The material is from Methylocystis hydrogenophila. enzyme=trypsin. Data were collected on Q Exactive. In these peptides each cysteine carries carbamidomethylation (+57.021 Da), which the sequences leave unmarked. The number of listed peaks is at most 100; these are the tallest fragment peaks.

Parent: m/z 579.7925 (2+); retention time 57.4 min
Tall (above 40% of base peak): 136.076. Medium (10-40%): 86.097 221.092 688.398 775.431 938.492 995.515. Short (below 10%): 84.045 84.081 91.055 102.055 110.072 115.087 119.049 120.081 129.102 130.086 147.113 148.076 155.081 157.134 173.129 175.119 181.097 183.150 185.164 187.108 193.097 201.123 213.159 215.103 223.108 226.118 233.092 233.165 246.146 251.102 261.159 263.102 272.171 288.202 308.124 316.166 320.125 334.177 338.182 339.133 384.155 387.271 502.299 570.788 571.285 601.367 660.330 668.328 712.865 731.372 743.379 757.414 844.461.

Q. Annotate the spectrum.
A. {"86.10": "immonium L/I", "136.08": "immonium Y", "175.12": "y1+", "185.16": "int VL-CO", "187.11": "int SV", "193.10": "a2+", "213.16": "int VL", "215.10": "int VD", "221.09": "b2+", "223.11": "int YS-CO", "233.09": "int YS-H2O", "251.10": "int YS", "288.20": "y2+", "308.12": "int GYS", "384.16": "b3+", "387.27": "y3+", "502.30": "y4+", "570.79": "prec-H2O++", "571.29": "prec-NH3++", "601.37": "y5+", "688.40": "y6+", "757.41": "y7-H2O+", "775.43": "y7+", "938.49": "y8+", "995.52": "y9+"}

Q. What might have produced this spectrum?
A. YGYSSVDVLR (very high, 99%)

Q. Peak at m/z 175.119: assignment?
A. Peak m/z 175.119 -> y1+: the last residue (R), charge 1+.

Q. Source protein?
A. DUF1214 domain-containing protein (F7D13_05595, A0ABX6EHC8, Methylocystis rosea), residues 128 to 137; number of other genes with the same peptide: 1.